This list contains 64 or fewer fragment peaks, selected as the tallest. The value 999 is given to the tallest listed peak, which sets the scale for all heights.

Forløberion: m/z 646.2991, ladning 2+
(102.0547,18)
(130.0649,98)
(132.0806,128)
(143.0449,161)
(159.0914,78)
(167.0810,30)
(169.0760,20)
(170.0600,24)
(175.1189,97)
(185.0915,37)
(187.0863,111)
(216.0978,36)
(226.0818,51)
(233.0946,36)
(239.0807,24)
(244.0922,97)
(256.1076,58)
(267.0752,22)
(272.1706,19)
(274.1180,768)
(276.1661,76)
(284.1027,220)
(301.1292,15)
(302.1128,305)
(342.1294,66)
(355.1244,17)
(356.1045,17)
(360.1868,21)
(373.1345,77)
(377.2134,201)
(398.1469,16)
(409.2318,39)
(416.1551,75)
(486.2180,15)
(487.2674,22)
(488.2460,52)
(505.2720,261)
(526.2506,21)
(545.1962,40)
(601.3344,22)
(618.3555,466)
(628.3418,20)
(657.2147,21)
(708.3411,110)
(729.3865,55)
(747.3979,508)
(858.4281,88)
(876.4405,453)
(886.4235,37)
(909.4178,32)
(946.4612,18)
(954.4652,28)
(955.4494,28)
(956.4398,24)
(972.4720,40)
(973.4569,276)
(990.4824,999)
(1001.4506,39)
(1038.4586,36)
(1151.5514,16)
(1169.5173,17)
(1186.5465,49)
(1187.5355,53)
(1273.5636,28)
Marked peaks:
- 990.48: y8
- 274.12: a2
- 747.40: y6
- 618.36: y5
- 876.44: y7
- 302.11: b2
- 973.46: y8-NH3
- 505.27: y4
- 284.10: b2-H2O
- 377.21: y3
- 175.12: y1
- 244.09: internal NE
- 858.43: y7-H2O
- 159.09: immonium W
- 373.13: internal NEE
- 276.17: y2
- 416.16: b3
- 729.39: y6-H2O
- 488.25: y4-NH3
- 226.08: internal NE-H2O
- 972.47: y8-H2O
- 545.20: b4
- 216.10: internal NE-CO
- 601.33: y5-NH3
- 360.19: y3-NH3
- 657.21: b5-NH3
- 102.05: immonium E
- 355.12: internal NEE-H2O
- 398.15: b3-H2O
- 486.22: internal NEEL
- 301.13: internal WN
ID: DWNEELQTTR
Match probability: 99%
Other possibilities: none
Mods: none; Formula: C54H82N16O21; Precursor mass error: -0.3 ppm; Cleavages seen: 8 of 9; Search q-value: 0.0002

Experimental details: Protein digestion was performed with trypsin. Acquisition instrument: Orbitrap Fusion Lumos.